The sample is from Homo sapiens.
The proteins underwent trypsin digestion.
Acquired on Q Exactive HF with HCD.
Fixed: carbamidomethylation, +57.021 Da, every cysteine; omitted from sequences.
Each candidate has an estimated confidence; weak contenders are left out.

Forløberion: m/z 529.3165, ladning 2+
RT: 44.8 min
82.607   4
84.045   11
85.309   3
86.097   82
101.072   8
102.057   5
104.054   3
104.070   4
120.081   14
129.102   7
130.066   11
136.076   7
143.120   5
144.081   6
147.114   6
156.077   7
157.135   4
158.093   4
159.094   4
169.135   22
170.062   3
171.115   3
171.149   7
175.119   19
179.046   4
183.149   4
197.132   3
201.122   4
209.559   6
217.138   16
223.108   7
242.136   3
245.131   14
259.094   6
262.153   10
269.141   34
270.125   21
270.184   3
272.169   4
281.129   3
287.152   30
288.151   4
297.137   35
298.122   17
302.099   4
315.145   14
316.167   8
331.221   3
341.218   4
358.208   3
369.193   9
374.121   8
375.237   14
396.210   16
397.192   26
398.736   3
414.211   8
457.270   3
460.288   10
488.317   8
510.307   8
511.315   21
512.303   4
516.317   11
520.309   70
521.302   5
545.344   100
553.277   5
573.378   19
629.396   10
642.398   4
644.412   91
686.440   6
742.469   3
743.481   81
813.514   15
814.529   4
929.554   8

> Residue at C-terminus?
Arginine, i.e. R.

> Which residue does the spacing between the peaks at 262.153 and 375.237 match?
gap=113.084; residue=leucine or isoleucine (L/I); residue mass=113.084

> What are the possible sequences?
QWVVGLLSR, 99%

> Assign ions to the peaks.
{"84.045": "Imm-Q-NH3", "86.097": "Imm-L/I", "101.072": "a1", "158.093": "y1-NH3", "159.094": "Imm-W", "175.119": "y1", "201.122": "LS internal", "262.153": "y2", "270.184": "VGL internal", "287.152": "a2", "297.137": "b2-H2O", "298.122": "b2-NH3", "315.145": "b2", "358.208": "y3-NH3", "375.237": "y3", "396.210": "b3-H2O", "397.192": "b3-NH3", "414.211": "b3", "488.317": "y4", "520.309": "parent-H2O^2", "545.344": "y5", "553.277": "b5-NH3", "644.412": "y6", "743.481": "y7", "929.554": "y8"}

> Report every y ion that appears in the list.
y1, y2, y3, y4, y5, y6, y7 and y8.

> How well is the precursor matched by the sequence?
Error in ppm: +9.9 (calculated m/z 529.3113).